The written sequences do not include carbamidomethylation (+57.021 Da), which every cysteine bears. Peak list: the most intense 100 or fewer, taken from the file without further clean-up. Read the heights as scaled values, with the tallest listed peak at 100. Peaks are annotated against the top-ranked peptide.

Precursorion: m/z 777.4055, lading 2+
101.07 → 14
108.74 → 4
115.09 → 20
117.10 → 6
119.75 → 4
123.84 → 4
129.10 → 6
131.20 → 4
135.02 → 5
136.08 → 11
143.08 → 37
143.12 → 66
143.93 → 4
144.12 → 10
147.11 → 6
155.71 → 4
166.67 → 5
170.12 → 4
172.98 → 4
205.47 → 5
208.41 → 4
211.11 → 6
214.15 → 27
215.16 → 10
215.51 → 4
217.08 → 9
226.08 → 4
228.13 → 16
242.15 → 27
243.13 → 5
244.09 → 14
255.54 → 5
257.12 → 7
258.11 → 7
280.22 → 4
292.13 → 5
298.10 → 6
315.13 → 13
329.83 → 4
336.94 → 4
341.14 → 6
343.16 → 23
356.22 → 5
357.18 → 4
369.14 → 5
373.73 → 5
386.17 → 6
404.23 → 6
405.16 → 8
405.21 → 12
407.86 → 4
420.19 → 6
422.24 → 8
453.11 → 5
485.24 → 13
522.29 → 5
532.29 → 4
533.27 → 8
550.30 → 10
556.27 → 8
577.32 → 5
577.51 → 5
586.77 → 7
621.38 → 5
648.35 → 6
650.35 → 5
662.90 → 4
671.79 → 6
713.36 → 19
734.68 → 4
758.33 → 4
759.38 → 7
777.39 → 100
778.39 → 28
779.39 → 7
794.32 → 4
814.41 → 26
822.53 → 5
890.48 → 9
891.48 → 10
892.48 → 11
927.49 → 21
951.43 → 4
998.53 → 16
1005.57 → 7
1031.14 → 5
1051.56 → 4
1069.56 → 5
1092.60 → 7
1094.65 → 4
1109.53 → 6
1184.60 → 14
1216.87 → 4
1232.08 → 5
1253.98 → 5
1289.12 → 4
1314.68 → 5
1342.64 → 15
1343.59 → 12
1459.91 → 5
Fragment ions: 101.07 = Q immonium | 115.09 = a1 | 129.10 = y1-H2O | 136.08 = Y immonium | 143.08 = b1 | 147.11 = y1 | 214.15 = a2 | 215.16 = a2 isotope | 242.15 = b2 | 258.11 = internal DAA | 315.13 = internal QDA | 343.16 = internal VQD | 386.17 = internal QDAA | 404.23 = y3-H2O | 405.21 = y3-NH3 | 420.19 = internal YQQ | 422.24 = y3 | 485.24 = b4 | 532.29 = y4-H2O | 533.27 = y4-NH3 | 550.30 = y4 | 556.27 = b5 | 713.36 = y5 | 814.41 = y6 | 927.49 = y7 | 998.53 = y8 | 1051.56 = y9-H2O | 1069.56 = y9 | 1184.60 = y10
Top candidate: [+43.0058]-VVQDAALTYQQFK (99%)
Mods: carbamylation on the N-terminus | Molecular formula: C70H108N18O22 | Backbone bonds with an ion: 11 of 12 | Residues the ladder does not order: Q11-F12

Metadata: Source species: Homo sapiens. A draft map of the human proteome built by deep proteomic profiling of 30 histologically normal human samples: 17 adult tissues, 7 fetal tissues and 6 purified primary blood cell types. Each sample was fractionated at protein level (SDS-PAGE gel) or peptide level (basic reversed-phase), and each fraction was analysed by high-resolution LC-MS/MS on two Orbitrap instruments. Experimental condition: clinical group: histologically normal; time: adult; material: esophagus; extract: basic reversed-phase peptide fractionation; method: basic reversed-phase fractionation, LTQ Orbitrap Velos; fraction: 11. Digestion was done with trypsin. Acquired with HCD fragmentation.